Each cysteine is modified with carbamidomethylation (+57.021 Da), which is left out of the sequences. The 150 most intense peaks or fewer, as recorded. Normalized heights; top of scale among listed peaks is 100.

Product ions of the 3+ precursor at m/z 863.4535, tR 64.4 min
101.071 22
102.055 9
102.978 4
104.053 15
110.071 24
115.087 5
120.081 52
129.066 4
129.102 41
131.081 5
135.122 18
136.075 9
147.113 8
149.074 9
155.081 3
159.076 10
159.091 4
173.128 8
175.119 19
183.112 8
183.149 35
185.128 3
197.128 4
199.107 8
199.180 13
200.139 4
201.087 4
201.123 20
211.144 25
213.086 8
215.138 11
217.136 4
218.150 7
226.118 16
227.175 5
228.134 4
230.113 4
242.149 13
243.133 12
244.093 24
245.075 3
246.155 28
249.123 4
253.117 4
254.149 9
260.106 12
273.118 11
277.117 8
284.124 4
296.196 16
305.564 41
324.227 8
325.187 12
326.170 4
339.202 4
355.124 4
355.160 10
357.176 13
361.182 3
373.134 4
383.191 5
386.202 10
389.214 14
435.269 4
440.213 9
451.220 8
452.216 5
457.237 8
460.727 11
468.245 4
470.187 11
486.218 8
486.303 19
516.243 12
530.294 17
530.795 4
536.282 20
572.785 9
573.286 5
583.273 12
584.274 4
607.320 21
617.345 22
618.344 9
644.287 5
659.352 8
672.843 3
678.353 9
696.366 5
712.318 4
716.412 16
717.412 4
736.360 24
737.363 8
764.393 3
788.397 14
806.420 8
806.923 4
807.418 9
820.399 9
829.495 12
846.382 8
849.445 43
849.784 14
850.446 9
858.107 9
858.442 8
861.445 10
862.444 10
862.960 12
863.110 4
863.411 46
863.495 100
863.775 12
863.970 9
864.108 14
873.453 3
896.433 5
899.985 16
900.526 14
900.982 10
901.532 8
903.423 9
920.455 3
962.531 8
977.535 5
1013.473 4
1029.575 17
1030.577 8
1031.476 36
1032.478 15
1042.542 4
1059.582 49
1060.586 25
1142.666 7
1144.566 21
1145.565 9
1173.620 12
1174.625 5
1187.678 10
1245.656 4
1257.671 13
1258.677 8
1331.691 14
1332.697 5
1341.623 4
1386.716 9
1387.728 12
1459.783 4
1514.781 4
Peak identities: 147.11 is y1 +K | 218.15 is y2 +A | 389.21 is y4 +GN | 536.28 is y5 +F | 607.32 is y6 +A | 736.36 is y7 +E | 849.45 is y8 +L | 962.53 is y9 +L | 1059.58 is y10 +P | 530.29 is y10++ | 1173.62 is y11 +N | 1331.69 is y13 +SA | 659.35 is b6 | 788.40 is b7 +E | 903.42 is b8 +D | 452.22 is b8++ | 1031.48 is b9 +Q | 516.24 is b9++ | 1144.57 is b10 +I | 572.79 is b10++ | 672.84 is b12++ +IS | 129.10 is y1-H2O | 200.14 is y2-H2O | 201.12 is y2-NH3 | 1013.47 is b9-H2O | 861.45 is b16-H2O++ | 273.12 is int(SAN) | 324.23 is int(PLL) | 325.19 is int(NPL) | 355.12 is int(EDQ-H2O) | 357.18 is int(DQI) | 373.13 is int(EDQ) | 386.20 is int(ISAN) | 486.22 is int(LEDQ) | 101.07 is imm(Q) | 102.06 is imm(E) | 104.05 is imm(M) | 120.08 is imm(F) | 530.80 is y10++ 13C | 573.29 is b10++ 13C | 737.36 is y7 13C | 850.45 is y8 13C | 1032.48 is b9 13C | 1060.59 is y10 13C | 1145.57 is b10 13C | 1174.63 is y11 13C | 1332.70 is y13 13C
Rank 1: KMQGTLEDQIISANPLLEAFGNAK [secure, 99%]
Modified residues: none; Formula: C113H186N30O37S; Calculated monoisotopic mass: 2587.3316 Da; Specificity: one end was not made by the enzyme

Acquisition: Taxon: Mus musculus. Male mice were fed a heavy-lysine SILAC diet for 3-week pulses at different ages (weaning to 7 weeks, with or without a 3-week light chase; 12–15 weeks; 42–45 weeks). The study measured new protein incorporation into cartilage, bone, skin and plasma to follow proteome turnover during skeletal growth and ageing. The sample: treatment: pulsed SILAC heavy lysine diet. Digestion protease: trypsin. MS2 fragmentation method: HCD.